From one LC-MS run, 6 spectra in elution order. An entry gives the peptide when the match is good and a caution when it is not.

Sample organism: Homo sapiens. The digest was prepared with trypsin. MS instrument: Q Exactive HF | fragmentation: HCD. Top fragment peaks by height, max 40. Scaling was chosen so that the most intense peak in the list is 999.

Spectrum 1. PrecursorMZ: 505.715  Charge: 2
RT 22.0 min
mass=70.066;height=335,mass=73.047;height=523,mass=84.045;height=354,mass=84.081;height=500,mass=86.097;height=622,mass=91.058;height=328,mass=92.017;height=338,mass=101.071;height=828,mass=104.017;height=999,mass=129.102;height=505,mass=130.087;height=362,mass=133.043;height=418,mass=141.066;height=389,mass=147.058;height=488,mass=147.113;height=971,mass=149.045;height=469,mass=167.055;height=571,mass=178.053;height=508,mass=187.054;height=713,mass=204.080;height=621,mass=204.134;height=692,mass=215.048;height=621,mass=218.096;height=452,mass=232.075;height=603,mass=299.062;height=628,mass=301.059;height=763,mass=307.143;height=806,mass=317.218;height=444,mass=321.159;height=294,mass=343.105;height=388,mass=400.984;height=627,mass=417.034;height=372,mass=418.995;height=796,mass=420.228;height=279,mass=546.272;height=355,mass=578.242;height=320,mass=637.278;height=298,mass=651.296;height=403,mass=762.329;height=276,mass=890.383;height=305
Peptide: C[Carbamidomethyl]AQGC[Propionamide]IC[Carbamidomethyl]K, 75%
Marked peaks:
mass=70.066;height=335 "unknown",mass=73.047;height=523 "unknown",mass=84.045;height=354 "immonium Q-NH3",mass=84.081;height=500 "immonium K-NH3",mass=86.097;height=622 "immonium L/I",mass=91.058;height=328 "unknown",mass=92.017;height=338 "unknown",mass=101.071;height=828 "immonium Q",mass=104.017;height=999 "unknown",mass=129.102;height=505 "y1-H2O",mass=130.087;height=362 "y1-NH3",mass=133.043;height=418 "a1",mass=141.066;height=389 "unknown",mass=147.058;height=488 "unknown",mass=147.113;height=971 "y1",mass=149.045;height=469 "unknown",mass=167.055;height=571 "unknown",mass=178.053;height=508 "unknown",mass=187.054;height=713 "unknown",mass=204.080;height=621 "a2",mass=204.134;height=692 "unknown",mass=215.048;height=621 "unknown",mass=218.096;height=452 "unknown",mass=232.075;height=603 "b2",mass=299.062;height=628 "unknown",mass=301.059;height=763 "unknown",mass=307.143;height=806 "y2",mass=317.218;height=444 "unknown",mass=321.159;height=294 "unknown",mass=343.105;height=388 "b3-NH3",mass=400.984;height=627 "unknown",mass=417.034;height=372 "unknown",mass=418.995;height=796 "unknown",mass=420.228;height=279 "y3",mass=546.272;height=355 "unknown",mass=578.242;height=320 "unknown",mass=637.278;height=298 "unknown",mass=651.296;height=403 "y5",mass=762.329;height=276 "y6-NH3",mass=890.383;height=305 "unknown"

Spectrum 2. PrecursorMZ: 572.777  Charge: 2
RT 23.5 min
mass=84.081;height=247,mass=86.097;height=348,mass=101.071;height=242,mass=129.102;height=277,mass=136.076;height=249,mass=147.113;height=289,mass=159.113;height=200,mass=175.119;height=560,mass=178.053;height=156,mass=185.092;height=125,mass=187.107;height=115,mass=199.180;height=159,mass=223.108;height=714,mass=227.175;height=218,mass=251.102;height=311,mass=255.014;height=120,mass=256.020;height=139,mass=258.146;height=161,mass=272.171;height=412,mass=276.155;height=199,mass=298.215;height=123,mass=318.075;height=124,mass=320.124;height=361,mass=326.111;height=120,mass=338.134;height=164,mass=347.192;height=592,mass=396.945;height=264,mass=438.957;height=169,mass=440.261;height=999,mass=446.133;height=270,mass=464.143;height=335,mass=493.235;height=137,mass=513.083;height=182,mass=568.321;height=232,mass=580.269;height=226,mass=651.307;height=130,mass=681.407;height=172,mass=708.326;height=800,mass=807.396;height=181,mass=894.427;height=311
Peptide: C[Trioxidation]PSQLQPAPR, 85%
Theoretical neutral mass: 1143.5343 Da
Backbone bonds with an ion: 5 of 9
Order not fixed by the main ion series: C1-Q4, P7-A8
Marked peaks:
mass=84.081;height=247 "unknown",mass=86.097;height=348 "immonium L/I",mass=101.071;height=242 "immonium Q",mass=129.102;height=277 "unknown",mass=136.076;height=249 "unknown",mass=147.113;height=289 "unknown",mass=159.113;height=200 "unknown",mass=175.119;height=560 "y1",mass=178.053;height=156 "unknown",mass=185.092;height=125 "unknown",mass=187.107;height=115 "unknown",mass=199.180;height=159 "unknown",mass=223.108;height=714 "unknown",mass=227.175;height=218 "unknown",mass=251.102;height=311 "unknown",mass=255.014;height=120 "unknown",mass=256.020;height=139 "unknown",mass=258.146;height=161 "unknown",mass=272.171;height=412 "y2",mass=276.155;height=199 "unknown",mass=298.215;height=123 "unknown",mass=318.075;height=124 "b3-H2O",mass=320.124;height=361 "unknown",mass=326.111;height=120 "unknown",mass=338.134;height=164 "unknown",mass=347.192;height=592 "unknown",mass=396.945;height=264 "unknown",mass=438.957;height=169 "unknown",mass=440.261;height=999 "y4",mass=446.133;height=270 "b4-H2O",mass=464.143;height=335 "b4",mass=493.235;height=137 "unknown",mass=513.083;height=182 "unknown",mass=568.321;height=232 "y5",mass=580.269;height=226 "unknown",mass=651.307;height=130 "unknown",mass=681.407;height=172 "y6",mass=708.326;height=800 "unknown",mass=807.396;height=181 "unknown",mass=894.427;height=311 "unknown"

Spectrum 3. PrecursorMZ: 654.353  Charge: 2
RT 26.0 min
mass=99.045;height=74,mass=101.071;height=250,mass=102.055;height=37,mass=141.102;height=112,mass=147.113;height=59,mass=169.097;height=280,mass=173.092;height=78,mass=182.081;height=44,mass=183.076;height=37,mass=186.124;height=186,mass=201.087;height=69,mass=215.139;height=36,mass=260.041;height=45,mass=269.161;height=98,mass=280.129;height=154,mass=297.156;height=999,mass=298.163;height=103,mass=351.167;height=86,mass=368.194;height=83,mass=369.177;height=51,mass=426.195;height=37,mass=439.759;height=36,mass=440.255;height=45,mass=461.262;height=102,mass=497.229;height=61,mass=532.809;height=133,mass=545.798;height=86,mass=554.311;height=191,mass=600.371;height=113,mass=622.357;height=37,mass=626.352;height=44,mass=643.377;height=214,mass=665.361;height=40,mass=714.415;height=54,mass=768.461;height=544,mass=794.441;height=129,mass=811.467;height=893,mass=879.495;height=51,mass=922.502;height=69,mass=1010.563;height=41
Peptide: EAPAQPAPEK[Carbamyl]VK, 85%
Theoretical neutral mass: 1306.6881 Da
Backbone bonds with an ion: 7 of 11
Order not fixed by the main ion series: E1-A2, P8-V11
Marked peaks:
mass=99.045;height=74 "unknown",mass=101.071;height=250 "immonium Q",mass=102.055;height=37 "a1",mass=141.102;height=112 "AP-CO internal",mass=147.113;height=59 "y1",mass=169.097;height=280 "AP internal",mass=173.092;height=78 "a2",mass=182.081;height=44 "unknown",mass=183.076;height=37 "b2-H2O",mass=186.124;height=186 "unknown",mass=201.087;height=69 "b2",mass=215.139;height=36 "unknown",mass=260.041;height=45 "unknown",mass=269.161;height=98 "unknown",mass=280.129;height=154 "b3-H2O",mass=297.156;height=999 "PAQ internal",mass=298.163;height=103 "unknown",mass=351.167;height=86 "b4-H2O",mass=368.194;height=83 "APAQ internal",mass=369.177;height=51 "b4",mass=426.195;height=37 "unknown",mass=439.759;height=36 "unknown",mass=440.255;height=45 "unknown",mass=461.262;height=102 "y8-H2O 2+",mass=497.229;height=61 "unknown",mass=532.809;height=133 "unknown",mass=545.798;height=86 "y10-NH3 2+",mass=554.311;height=191 "y10 2+",mass=600.371;height=113 "unknown",mass=622.357;height=37 "unknown",mass=626.352;height=44 "y5-NH3",mass=643.377;height=214 "y5",mass=665.361;height=40 "PAPEK[Carbamyl]V internal",mass=714.415;height=54 "y6",mass=768.461;height=544 "unknown",mass=794.441;height=129 "y7-NH3",mass=811.467;height=893 "y7",mass=879.495;height=51 "unknown",mass=922.502;height=69 "y8-NH3",mass=1010.563;height=41 "y9"

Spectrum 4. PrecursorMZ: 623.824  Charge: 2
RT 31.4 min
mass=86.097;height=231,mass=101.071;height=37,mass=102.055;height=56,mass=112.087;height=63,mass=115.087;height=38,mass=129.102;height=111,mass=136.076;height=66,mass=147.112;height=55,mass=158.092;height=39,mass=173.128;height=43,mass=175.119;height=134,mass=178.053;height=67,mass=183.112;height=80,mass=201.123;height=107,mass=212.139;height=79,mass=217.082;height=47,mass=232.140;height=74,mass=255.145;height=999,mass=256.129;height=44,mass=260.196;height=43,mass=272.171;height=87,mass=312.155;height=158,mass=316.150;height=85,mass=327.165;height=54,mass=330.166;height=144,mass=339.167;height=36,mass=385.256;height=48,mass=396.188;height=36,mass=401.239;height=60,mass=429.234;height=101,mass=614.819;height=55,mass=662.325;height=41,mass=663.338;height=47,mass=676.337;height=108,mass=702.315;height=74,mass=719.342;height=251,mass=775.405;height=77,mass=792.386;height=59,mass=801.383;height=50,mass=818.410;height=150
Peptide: LSEVVGSGK[Carbamyl]DGR, 85%
Theoretical neutral mass: 1245.6313 Da
Backbone bonds with an ion: 7 of 11
Order not fixed by the main ion series: L1-S2, S7-D10
Marked peaks:
mass=86.097;height=231 "immonium L/I",mass=101.071;height=37 "unknown",mass=102.055;height=56 "immonium E",mass=112.087;height=63 "immonium R-NH3",mass=115.087;height=38 "unknown",mass=129.102;height=111 "unknown",mass=136.076;height=66 "unknown",mass=147.112;height=55 "unknown",mass=158.092;height=39 "y1-NH3",mass=173.128;height=43 "a2",mass=175.119;height=134 "y1",mass=178.053;height=67 "unknown",mass=183.112;height=80 "b2-H2O",mass=201.123;height=107 "b2",mass=212.139;height=79 "unknown",mass=217.082;height=47 "SE internal",mass=232.140;height=74 "y2",mass=255.145;height=999 "unknown",mass=256.129;height=44 "unknown",mass=260.196;height=43 "unknown",mass=272.171;height=87 "unknown",mass=312.155;height=158 "b3-H2O",mass=316.150;height=85 "SEV internal",mass=327.165;height=54 "unknown",mass=330.166;height=144 "b3",mass=339.167;height=36 "unknown",mass=385.256;height=48 "unknown",mass=396.188;height=36 "unknown",mass=401.239;height=60 "a4",mass=429.234;height=101 "b4",mass=614.819;height=55 "p-H2O 2+",mass=662.325;height=41 "y6",mass=663.338;height=47 "unknown",mass=676.337;height=108 "unknown",mass=702.315;height=74 "y7-NH3",mass=719.342;height=251 "y7",mass=775.405;height=77 "unknown",mass=792.386;height=59 "unknown",mass=801.383;height=50 "y8-NH3",mass=818.410;height=150 "y8"

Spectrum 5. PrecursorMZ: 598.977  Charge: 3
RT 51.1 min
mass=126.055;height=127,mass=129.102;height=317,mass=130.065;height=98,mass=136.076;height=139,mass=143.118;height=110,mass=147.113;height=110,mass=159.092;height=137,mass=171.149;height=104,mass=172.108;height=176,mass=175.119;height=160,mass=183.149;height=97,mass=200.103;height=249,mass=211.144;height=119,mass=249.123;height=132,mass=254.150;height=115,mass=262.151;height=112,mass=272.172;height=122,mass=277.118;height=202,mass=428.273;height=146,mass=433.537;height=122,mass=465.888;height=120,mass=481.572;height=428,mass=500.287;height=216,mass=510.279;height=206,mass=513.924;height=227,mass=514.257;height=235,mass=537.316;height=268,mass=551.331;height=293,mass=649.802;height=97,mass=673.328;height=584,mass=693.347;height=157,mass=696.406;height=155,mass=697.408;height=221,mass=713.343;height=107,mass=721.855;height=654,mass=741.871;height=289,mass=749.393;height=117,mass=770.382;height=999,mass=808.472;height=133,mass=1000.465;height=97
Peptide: AAIPPPVYEEQD[Carbamidomethyl]RPR, 15%; alternatively AAIPPPVYE[Carbamidomethyl]EQDRPR, 10%; alternatively AAIPPPVYEE[Carbamidomethyl]QDRPR, 10%
Same sequence; the site is what is uncertain.
Marked peaks (best match):
mass=126.055;height=127 "unknown",mass=129.102;height=317 "unknown",mass=130.065;height=98 "unknown",mass=136.076;height=139 "immonium Y",mass=143.118;height=110 "unknown",mass=147.113;height=110 "unknown",mass=159.092;height=137 "unknown",mass=171.149;height=104 "unknown",mass=172.108;height=176 "unknown",mass=175.119;height=160 "y1",mass=183.149;height=97 "unknown",mass=200.103;height=249 "unknown",mass=211.144;height=119 "unknown",mass=249.123;height=132 "unknown",mass=254.150;height=115 "unknown",mass=262.151;height=112 "unknown",mass=272.172;height=122 "y2",mass=277.118;height=202 "unknown",mass=428.273;height=146 "y3",mass=433.537;height=122 "unknown",mass=465.888;height=120 "unknown",mass=481.572;height=428 "unknown",mass=500.287;height=216 "unknown",mass=510.279;height=206 "unknown",mass=513.924;height=227 "y12 3+",mass=514.257;height=235 "y12 3+ isotope",mass=537.316;height=268 "unknown",mass=551.331;height=293 "unknown",mass=649.802;height=97 "unknown",mass=673.328;height=584 "y10 2+",mass=693.347;height=157 "unknown",mass=696.406;height=155 "unknown",mass=697.408;height=221 "unknown",mass=713.343;height=107 "y11-NH3 2+",mass=721.855;height=654 "y11 2+",mass=741.871;height=289 "unknown",mass=749.393;height=117 "unknown",mass=770.382;height=999 "y12 2+",mass=808.472;height=133 "unknown",mass=1000.465;height=97 "unknown"

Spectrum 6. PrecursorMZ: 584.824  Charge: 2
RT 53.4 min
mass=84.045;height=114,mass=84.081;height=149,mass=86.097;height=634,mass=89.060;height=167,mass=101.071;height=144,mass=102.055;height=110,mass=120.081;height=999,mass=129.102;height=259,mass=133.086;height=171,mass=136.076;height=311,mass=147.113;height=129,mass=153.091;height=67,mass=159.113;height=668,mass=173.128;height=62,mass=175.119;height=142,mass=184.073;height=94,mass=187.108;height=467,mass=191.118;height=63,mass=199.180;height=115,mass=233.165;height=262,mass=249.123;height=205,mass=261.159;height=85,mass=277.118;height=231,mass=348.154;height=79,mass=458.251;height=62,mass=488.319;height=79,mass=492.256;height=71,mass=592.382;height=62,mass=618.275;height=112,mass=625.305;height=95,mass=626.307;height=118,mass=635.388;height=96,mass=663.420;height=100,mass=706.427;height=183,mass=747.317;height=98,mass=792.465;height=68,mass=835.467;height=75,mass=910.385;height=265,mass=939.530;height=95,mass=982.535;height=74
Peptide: SVFEAFGK[Carbamyl]IK, 90%
Theoretical neutral mass: 1167.6288 Da
Backbone bonds with an ion: 6 of 9
Order not fixed by the main ion series: S1-V2, G7-I9
Marked peaks:
mass=84.045;height=114 "immonium E-H2O",mass=84.081;height=149 "immonium K-NH3",mass=86.097;height=634 "immonium L/I",mass=89.060;height=167 "unknown",mass=101.071;height=144 "unknown",mass=102.055;height=110 "immonium E",mass=120.081;height=999 "immonium F",mass=129.102;height=259 "y1-H2O",mass=133.086;height=171 "unknown",mass=136.076;height=311 "unknown",mass=147.113;height=129 "y1",mass=153.091;height=67 "unknown",mass=159.113;height=668 "a2",mass=173.128;height=62 "unknown",mass=175.119;height=142 "unknown",mass=184.073;height=94 "unknown",mass=187.108;height=467 "b2",mass=191.118;height=63 "unknown",mass=199.180;height=115 "unknown",mass=233.165;height=262 "unknown",mass=249.123;height=205 "FE-CO internal",mass=261.159;height=85 "unknown",mass=277.118;height=231 "FE internal",mass=348.154;height=79 "FEA internal",mass=458.251;height=62 "unknown",mass=488.319;height=79 "y4",mass=492.256;height=71 "unknown",mass=592.382;height=62 "unknown",mass=618.275;height=112 "unknown",mass=625.305;height=95 "unknown",mass=626.307;height=118 "unknown",mass=635.388;height=96 "y5",mass=663.420;height=100 "unknown",mass=706.427;height=183 "y6",mass=747.317;height=98 "unknown",mass=792.465;height=68 "unknown",mass=835.467;height=75 "y7",mass=910.385;height=265 "unknown",mass=939.530;height=95 "unknown",mass=982.535;height=74 "y8"